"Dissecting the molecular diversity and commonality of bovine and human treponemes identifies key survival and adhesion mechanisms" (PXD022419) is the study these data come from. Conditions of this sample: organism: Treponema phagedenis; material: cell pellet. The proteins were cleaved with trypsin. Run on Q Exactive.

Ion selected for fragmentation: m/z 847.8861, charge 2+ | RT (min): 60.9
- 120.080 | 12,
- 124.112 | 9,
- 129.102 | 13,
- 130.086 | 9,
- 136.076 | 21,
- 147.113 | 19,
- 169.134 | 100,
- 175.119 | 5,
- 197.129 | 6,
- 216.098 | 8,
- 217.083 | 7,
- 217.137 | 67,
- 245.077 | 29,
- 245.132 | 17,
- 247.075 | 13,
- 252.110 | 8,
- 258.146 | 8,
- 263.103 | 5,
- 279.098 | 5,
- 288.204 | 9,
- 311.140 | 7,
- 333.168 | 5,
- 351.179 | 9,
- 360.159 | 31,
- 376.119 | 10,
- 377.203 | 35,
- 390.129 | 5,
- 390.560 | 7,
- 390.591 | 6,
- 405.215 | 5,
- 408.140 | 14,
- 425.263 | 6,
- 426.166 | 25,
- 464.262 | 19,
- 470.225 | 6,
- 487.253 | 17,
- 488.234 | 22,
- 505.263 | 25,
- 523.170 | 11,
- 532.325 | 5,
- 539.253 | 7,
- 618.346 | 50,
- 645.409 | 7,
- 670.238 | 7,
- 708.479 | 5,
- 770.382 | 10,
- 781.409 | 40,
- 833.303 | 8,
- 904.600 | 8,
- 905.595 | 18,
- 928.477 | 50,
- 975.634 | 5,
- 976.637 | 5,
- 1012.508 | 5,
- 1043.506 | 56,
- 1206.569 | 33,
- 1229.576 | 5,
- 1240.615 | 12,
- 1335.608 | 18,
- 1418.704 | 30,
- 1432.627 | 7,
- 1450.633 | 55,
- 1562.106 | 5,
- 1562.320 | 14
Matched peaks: 147.113 -> y_1 +K | 377.203 -> y_3 +TE | 505.263 -> y_4 +Q | 618.346 -> y_5 +L | 781.409 -> y_6 +Y | 928.477 -> y_7 +F | 1043.506 -> y_8 +D | 1206.569 -> y_9 +Y | 1335.608 -> y_10 +E | 1450.633 -> y_11 +D | 245.132 -> b_2 +LM | 360.159 -> b_3 +D | 129.102 -> y_1-H2O | 130.086 -> y_1-NH3 | 258.146 -> y_2-H2O | 487.253 -> y_4-H2O | 488.234 -> y_4-NH3 | 1432.627 -> y_11-H2O | 217.137 -> a_2 | 217.083 -> int DE-CO | 245.077 -> int DE | 247.075 -> int MD | 263.103 -> int DF | 279.098 -> int YD | 311.140 -> int FY | 376.119 -> int MDE | 390.129 -> int DEY-H2O | 405.215 -> int YLQ | 408.140 -> int DEY | 426.166 -> int YDF | 523.170 -> int DEYD | 539.253 -> int DFYL | 120.080 -> imm F | 136.076 -> imm Y
Candidate peptides:
1. LMDEYDFYLQTEK - 0.99
Elemental formula: C77H111N15O26S
Share of listed intensity explained: 68%
Cleavages seen: 10 of 12
Protein match: Peptide chain release factor 1 (prfA, A0A0B7H235)
Protein positions: 45-57
Looks chimeric with: SQNLDITTPILINNSDDYKEVEITEDIHR/4 at m/z 847.17, with 175.119 -> y_1 | 216.098 -> b_2 | 425.263 -> y_3 | 770.382 -> y_6 | 1012.508 -> y_8 | 1240.615 -> y_10